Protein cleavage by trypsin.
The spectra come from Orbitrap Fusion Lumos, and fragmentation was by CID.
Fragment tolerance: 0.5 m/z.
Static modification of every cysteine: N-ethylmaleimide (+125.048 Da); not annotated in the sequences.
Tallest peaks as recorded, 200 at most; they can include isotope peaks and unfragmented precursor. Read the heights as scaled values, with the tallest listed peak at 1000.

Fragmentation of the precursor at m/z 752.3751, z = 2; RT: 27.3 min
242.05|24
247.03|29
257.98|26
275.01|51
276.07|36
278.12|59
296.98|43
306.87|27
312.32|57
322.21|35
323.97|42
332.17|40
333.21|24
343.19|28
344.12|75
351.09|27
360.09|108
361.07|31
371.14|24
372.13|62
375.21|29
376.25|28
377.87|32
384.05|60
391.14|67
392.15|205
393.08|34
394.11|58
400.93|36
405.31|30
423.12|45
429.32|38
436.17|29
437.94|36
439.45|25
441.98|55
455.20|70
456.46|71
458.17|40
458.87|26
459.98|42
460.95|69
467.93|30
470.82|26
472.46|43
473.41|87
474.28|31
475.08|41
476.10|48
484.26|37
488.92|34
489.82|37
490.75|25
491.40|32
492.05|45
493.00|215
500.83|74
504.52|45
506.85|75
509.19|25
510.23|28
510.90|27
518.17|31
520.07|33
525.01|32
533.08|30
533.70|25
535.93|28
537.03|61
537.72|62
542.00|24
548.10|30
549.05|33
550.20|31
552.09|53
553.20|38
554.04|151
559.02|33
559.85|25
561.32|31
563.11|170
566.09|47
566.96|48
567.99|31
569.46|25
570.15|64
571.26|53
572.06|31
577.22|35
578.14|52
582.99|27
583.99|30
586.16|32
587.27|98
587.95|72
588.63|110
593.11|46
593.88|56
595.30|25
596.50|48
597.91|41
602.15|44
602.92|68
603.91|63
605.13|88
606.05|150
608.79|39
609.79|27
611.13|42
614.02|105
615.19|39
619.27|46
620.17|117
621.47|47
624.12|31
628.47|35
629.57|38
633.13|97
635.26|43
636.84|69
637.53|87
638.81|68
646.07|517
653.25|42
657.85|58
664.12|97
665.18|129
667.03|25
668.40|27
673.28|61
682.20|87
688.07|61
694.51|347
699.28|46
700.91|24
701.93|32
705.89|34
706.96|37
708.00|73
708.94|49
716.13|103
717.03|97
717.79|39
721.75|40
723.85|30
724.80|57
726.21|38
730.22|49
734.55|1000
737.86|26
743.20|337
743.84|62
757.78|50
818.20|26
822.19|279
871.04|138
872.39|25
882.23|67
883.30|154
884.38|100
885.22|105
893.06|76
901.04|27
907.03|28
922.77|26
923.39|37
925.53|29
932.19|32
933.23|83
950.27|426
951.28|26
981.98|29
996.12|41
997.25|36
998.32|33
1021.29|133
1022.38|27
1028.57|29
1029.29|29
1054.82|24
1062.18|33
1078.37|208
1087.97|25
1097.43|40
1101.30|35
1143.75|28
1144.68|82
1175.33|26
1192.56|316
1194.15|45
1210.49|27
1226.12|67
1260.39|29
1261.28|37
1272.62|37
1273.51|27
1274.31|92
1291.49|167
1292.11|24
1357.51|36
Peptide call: IVVNGAGASATSCTK
Confidence: 0.99
PTMs: only the fixed ones
Precursor error: -2.8 ppm
Intensity explained: 24%
Bond coverage: 11 of 14
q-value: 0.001
Explained peaks: [(455.20, "a(5)"), (476.10, "y(3)"), (563.11, "y(4)"), (611.13, "b(7)"), (646.07, "y(13)^2"), (664.12, "y(5)"), (665.18, "b(8)-17"), (682.20, "b(8)"), (743.20, "parent-18^2"), (822.19, "y(7)"), (923.39, "b(11)-18"), (933.23, "y(9)-17"), (950.27, "y(9)"), (951.28, "y(9) isotope"), (1021.29, "y(10)"), (1022.38, "y(10) isotope"), (1078.37, "y(11)"), (1192.56, "y(12)"), (1291.49, "y(13)"), (1357.51, "b(14)")]